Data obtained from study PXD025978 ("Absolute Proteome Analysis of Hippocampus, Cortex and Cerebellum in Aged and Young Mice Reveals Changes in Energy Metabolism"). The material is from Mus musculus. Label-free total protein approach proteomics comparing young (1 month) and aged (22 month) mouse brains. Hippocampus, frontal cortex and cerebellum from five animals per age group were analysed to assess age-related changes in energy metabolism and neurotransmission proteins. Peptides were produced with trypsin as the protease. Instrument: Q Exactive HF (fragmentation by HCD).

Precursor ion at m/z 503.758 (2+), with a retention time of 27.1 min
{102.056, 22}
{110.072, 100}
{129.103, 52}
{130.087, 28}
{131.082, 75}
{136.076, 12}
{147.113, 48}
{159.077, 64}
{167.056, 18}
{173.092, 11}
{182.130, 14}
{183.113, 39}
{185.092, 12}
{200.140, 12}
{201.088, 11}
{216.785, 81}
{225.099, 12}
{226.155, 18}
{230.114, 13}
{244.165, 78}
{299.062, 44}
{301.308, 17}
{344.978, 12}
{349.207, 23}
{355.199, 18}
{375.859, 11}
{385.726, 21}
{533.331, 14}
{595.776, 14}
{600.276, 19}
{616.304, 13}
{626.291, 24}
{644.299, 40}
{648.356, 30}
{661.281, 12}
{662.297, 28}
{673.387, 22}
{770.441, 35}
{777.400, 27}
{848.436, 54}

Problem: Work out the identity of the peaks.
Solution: 147.11 y1; 349.21 y3; 533.33 y5; 648.36 y6; 777.40 y7; 848.44 y8; 159.08 b2; 230.11 b3; 129.10 y1-H2O; 130.09 y1-NH3; 131.08 a2; 102.06 immonium E

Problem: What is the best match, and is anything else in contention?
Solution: SAAEDALTTK
Reliability: confident